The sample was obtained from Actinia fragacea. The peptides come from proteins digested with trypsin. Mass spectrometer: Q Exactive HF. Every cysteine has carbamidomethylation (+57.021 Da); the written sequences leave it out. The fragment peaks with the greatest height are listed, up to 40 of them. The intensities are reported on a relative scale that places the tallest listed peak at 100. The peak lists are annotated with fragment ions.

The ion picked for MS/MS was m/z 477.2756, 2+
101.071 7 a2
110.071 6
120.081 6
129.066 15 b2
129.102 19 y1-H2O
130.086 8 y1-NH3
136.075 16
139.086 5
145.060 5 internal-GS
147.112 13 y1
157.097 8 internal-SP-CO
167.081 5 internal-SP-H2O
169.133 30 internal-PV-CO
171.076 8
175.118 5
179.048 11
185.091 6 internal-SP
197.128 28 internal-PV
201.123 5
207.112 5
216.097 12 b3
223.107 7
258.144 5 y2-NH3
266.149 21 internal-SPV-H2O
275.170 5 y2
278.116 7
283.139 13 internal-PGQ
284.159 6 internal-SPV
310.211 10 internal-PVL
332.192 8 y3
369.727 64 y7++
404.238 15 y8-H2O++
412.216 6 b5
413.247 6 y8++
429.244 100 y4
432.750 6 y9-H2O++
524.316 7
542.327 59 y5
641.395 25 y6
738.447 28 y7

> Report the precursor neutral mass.
First m/z − 1.00728, then × 2: 952.537 Da.

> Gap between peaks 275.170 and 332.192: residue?
The spacing comes out at 57.022. That corresponds to glycine (G), residue mass 57.021.

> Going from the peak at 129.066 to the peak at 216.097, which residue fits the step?
The peaks are 87.031 apart, matching serine (S) with residue mass 87.032.

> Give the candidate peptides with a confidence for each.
{"AGSPVLPGQK": "confident, 99%"}

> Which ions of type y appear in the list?
y1, y2, y3, y4, y5, y6, y7 and y8.

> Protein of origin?
Amine oxidase (LOC116296883, A0A6P8HWT9, Actinia tenebrosa), residues 387 to 396.

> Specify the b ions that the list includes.
b2, b3 and b5.

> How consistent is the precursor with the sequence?
Theory gives m/z 477.2744; the error is then +2.6 ppm.